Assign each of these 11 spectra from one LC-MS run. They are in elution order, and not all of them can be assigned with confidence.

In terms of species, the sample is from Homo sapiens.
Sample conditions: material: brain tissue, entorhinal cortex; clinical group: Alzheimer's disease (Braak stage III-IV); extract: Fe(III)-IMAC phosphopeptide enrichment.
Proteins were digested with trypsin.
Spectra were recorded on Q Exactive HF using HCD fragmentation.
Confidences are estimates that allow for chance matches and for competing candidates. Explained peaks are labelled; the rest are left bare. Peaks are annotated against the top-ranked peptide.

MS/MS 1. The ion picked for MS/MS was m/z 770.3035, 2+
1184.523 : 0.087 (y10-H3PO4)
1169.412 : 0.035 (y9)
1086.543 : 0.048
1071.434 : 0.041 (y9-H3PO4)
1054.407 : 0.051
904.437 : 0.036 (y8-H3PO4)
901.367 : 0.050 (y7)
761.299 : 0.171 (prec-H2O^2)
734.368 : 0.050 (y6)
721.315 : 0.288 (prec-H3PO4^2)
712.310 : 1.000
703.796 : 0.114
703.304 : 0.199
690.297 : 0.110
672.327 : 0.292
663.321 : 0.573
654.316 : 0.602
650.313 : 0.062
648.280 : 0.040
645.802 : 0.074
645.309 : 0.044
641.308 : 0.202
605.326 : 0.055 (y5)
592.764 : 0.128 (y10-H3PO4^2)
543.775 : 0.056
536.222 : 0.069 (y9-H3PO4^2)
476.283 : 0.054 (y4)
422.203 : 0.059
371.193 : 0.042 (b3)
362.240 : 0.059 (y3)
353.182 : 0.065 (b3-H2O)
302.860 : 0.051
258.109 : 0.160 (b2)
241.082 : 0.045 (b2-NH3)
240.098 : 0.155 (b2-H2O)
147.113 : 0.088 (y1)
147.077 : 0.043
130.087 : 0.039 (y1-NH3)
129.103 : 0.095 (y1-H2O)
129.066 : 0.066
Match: EQLS[+79.9663]TS[+79.9663]EENSKK
Estimated probability: 80%
Competing matches: EQLST[+79.9663]S[+79.9663]EENSKK (prob. 15%); EQLS[+79.9663]T[+79.9663]SEENSKK (prob. 5%)
These differ only in where the modification sits.
Protein: Alpha-S2-casein (CSN1S2, P02663)

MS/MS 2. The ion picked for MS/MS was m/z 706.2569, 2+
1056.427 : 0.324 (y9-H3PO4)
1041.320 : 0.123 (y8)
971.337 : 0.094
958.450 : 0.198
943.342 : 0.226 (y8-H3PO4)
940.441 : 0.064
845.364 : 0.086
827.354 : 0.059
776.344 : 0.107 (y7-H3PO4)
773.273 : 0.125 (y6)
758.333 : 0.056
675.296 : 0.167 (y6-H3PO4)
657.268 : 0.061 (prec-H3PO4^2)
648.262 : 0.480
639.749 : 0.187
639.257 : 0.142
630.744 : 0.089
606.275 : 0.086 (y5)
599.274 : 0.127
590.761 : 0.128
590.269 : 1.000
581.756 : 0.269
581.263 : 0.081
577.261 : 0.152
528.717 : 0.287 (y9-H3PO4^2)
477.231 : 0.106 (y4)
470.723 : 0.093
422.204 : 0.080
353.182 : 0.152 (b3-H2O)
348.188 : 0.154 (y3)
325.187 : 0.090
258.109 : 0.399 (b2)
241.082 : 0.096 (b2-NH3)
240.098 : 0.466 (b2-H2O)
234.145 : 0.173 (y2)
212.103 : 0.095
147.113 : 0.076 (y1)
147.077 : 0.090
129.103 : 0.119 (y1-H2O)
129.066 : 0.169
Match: EQLS[+79.9663]TS[+79.9663]EENSK
Estimated probability: 98%
Bonds covered: 8 of 10
Protein: Alpha-S2-casein (CSN1S2, P02663)
Order not fixed by the main ion series: E1-Q2, S4-T5

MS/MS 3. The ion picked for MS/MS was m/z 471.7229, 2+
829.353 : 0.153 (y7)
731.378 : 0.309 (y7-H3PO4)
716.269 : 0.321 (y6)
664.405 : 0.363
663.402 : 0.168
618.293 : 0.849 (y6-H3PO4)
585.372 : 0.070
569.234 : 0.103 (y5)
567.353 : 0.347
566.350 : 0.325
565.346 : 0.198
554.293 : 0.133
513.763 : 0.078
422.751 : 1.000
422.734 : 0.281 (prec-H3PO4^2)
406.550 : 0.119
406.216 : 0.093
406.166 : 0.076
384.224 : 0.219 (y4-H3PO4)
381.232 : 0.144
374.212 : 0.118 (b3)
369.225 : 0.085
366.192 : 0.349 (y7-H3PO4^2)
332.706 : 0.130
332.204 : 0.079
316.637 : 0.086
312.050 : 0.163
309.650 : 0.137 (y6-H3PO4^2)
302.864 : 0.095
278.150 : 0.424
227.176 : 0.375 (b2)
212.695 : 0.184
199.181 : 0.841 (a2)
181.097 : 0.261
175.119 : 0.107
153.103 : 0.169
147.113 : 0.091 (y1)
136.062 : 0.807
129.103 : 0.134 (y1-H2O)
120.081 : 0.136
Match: ILM[+15.9949]SPS[+79.9663]AK
Estimated probability: 50%
Competing matches: ILM[+15.9949]S[+79.9663]PSAK (prob. 50%)
These differ only in where the modification sits.
Protein: Inositol polyphosphate-5-phosphatase A (INPP5A, Q14642)

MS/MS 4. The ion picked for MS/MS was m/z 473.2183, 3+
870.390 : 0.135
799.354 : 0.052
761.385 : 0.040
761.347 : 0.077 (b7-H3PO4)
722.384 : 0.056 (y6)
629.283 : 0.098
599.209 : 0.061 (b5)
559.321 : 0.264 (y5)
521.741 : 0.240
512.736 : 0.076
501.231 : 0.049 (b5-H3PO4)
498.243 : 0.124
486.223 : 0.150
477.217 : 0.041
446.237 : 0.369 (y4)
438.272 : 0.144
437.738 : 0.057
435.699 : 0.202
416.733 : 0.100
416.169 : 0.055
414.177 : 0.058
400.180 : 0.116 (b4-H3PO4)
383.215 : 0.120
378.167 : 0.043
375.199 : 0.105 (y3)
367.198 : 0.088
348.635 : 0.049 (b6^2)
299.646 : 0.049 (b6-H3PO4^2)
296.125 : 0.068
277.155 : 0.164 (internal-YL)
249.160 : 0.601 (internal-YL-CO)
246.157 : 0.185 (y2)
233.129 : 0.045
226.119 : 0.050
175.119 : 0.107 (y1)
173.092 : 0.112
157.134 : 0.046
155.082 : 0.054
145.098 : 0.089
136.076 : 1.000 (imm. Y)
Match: SKS[+79.9663]DTPYLAEAR
Estimated probability: 40%
Competing matches: S[+79.9663]KSDTPYLAEAR (prob. 35%); SKSDT[+79.9663]PYLAEAR (prob. 25%)
These differ only in where the modification sits.
Protein: Phosphatase and actin regulator 1 (PHACTR1, Q9C0D0)

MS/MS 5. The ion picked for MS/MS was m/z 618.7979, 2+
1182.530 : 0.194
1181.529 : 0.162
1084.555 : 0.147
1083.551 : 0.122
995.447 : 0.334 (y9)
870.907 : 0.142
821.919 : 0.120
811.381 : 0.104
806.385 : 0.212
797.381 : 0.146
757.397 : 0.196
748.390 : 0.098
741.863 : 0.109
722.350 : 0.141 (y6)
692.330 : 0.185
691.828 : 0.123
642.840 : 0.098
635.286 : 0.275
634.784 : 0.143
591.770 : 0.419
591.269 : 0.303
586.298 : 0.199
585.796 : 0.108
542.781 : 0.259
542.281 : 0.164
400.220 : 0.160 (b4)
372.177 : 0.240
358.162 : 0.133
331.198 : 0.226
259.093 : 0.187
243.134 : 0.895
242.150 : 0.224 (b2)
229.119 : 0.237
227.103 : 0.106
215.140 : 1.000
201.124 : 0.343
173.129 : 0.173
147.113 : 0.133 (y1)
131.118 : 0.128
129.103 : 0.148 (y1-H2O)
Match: LQTGDPTS[+79.9663]PIK
Estimated probability: 75%
Competing matches: LQTGDPT[+79.9663]SPIK (prob. 10%)
These differ only in where the modification sits.
Protein: Microtubule-associated tumor suppressor candidate 2 (MTUS2, Q5JR59)

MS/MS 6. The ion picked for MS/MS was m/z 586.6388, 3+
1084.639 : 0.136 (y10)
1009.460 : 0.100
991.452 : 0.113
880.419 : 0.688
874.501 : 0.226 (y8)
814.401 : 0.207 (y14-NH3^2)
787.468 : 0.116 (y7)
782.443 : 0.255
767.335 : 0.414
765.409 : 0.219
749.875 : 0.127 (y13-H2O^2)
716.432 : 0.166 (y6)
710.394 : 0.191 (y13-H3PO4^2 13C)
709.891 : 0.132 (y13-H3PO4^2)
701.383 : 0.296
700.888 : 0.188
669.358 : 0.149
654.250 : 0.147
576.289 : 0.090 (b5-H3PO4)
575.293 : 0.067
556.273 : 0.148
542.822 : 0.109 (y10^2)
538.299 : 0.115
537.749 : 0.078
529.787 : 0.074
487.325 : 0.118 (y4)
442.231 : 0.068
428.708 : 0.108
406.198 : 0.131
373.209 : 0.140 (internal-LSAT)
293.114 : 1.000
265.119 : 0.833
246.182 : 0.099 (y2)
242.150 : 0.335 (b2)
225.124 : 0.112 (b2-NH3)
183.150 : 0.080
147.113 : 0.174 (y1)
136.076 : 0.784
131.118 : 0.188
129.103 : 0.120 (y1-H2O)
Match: LQQS[+79.9663]HPLSATQIQVK
Estimated probability: 99%
Bonds covered: 8 of 14
Protein: Spectrin alpha chain, non-erythrocytic 1 (SPTAN1, Q13813)
Order not fixed by the main ion series: L1-Q2, Q3-H5, P6-L7, T10-Q11, I12-Q13

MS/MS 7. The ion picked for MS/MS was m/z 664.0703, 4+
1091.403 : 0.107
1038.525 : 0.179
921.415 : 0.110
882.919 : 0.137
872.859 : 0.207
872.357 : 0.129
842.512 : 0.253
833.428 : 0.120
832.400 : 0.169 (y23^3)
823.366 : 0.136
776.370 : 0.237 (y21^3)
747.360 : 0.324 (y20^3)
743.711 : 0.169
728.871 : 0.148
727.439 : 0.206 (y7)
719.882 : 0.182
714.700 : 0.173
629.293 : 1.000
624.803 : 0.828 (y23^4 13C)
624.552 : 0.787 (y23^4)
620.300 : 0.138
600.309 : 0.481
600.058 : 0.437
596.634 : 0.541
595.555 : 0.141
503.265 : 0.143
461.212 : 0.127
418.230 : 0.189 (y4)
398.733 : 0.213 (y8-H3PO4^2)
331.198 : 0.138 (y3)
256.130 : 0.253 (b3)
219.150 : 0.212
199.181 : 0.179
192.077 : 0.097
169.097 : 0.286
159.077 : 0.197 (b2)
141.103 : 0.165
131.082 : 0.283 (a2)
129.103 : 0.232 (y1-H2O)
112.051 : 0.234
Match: SAPASPVQS[+79.9663]PAKEAETKS[+79.9663]PLVSPSK
Estimated probability: 45%
Competing matches: SAPAS[+79.9663]PVQSPAKEAETKS[+79.9663]PLVSPSK (prob. 35%)
These differ only in where the modification sits.

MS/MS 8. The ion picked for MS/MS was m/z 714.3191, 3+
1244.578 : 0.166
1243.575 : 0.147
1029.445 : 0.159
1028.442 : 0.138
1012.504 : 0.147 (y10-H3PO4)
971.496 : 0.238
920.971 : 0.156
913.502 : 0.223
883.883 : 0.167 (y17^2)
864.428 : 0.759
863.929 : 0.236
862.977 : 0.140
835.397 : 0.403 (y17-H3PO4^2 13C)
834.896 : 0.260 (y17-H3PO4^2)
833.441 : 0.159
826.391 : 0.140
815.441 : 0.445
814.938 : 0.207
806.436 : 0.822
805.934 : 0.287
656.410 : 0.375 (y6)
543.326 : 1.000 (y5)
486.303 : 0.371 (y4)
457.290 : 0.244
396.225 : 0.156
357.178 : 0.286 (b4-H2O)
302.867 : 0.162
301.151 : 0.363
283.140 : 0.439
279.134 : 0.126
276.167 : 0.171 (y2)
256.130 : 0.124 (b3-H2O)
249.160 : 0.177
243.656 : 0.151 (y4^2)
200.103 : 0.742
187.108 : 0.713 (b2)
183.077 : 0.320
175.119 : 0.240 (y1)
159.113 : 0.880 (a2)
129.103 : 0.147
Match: SVSTPSEAGSQDS[+79.9663]GDLGPLTR
Estimated probability: 85%
Bonds covered: 7 of 20
Protein: Cytoplasmic dynein 1 intermediate chain 1 (DYNC1I1, O14576)
Order not fixed by the main ion series: S1-V2, S3-T4, P5-D15, P18-L19

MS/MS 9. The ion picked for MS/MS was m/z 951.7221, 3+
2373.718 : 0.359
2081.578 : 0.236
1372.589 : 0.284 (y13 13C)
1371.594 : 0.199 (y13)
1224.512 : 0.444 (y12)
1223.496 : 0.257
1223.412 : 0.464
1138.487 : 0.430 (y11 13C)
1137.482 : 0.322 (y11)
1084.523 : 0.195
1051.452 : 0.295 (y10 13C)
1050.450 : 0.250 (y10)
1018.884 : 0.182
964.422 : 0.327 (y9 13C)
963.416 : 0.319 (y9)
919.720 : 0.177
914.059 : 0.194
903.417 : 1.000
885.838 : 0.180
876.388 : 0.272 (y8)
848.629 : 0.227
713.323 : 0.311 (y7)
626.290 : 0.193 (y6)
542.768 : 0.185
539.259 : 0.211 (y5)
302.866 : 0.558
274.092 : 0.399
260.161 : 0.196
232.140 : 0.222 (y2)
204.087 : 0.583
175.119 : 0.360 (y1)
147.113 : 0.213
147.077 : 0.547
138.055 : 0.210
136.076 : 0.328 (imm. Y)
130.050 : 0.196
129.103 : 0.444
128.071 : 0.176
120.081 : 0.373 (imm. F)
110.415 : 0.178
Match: RGS[+79.9663]FDATGSGFSMTFSSSSYSSSGYGR
Estimated probability: 25%
Competing matches: RGSFDATGSGFS[+79.9663]MTFSSSSYSSSGYGR (prob. 25%); RGSFDATGS[+79.9663]GFSMTFSSSSYSSSGYGR (prob. 15%); RGSFDAT[+79.9663]GSGFSMTFSSSSYSSSGYGR (prob. 15%)
These differ only in where the modification sits.
Protein: Plectin (PLEC, Q15149)

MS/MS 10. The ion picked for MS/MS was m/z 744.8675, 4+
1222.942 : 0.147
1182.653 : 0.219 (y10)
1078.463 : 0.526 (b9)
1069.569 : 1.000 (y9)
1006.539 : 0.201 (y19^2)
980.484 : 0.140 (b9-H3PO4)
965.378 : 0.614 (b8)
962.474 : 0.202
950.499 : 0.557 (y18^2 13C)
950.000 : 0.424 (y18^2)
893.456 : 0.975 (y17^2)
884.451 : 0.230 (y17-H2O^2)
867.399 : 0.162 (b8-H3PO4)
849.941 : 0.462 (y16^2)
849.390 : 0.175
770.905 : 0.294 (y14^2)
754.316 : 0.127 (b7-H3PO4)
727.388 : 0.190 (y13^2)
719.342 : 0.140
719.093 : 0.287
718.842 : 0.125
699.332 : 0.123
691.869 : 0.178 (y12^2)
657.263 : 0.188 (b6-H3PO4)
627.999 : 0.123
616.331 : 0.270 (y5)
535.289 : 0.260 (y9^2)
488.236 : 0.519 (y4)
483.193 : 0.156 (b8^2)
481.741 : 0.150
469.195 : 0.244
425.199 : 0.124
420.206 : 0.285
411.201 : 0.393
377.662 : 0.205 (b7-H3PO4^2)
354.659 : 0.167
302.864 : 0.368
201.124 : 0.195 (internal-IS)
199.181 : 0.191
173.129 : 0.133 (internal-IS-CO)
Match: FHDTSS[+79.9663]PLLISGTSAAELPWAVKPEDK
Estimated probability: 70%
Competing matches: FHDTS[+79.9663]SPLLISGTSAAELPWAVKPEDK (prob. 20%); FHDT[+79.9663]SSPLLISGTSAAELPWAVKPEDK (prob. 10%)
These differ only in where the modification sits.
Protein: Epidermal growth factor receptor substrate 15 (EPS15, P42566)

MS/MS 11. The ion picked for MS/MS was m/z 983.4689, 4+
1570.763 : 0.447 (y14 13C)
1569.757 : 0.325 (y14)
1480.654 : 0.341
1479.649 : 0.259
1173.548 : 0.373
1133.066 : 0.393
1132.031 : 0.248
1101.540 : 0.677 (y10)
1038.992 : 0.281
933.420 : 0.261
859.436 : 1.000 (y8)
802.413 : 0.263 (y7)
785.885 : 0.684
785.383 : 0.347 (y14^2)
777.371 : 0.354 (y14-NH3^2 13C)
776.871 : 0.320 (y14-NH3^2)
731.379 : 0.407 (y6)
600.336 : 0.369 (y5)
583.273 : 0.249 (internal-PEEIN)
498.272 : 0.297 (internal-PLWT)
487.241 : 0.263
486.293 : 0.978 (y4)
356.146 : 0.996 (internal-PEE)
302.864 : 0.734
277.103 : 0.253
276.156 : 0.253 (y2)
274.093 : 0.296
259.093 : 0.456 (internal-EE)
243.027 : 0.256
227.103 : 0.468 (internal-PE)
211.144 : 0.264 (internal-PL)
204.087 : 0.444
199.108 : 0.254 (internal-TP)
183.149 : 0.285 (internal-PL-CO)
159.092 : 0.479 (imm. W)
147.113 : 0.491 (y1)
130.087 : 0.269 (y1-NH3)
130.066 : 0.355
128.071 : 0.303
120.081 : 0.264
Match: SAGQENLETLKS[+79.9663]PETQAPLWTPEEINQGAMNPLEK
Estimated probability: 55%
Competing matches: SAGQENLET[+79.9663]LKSPETQAPLWTPEEINQGAMNPLEK (prob. 10%); SAGQENLETLKSPETQAPLWT[+79.9663]PEEINQGAMNPLEK (prob. 10%); S[+79.9663]AGQENLETLKSPETQAPLWTPEEINQGAMNPLEK (prob. 5%)
These differ only in where the modification sits.
Protein: Nestin (NES, P48681)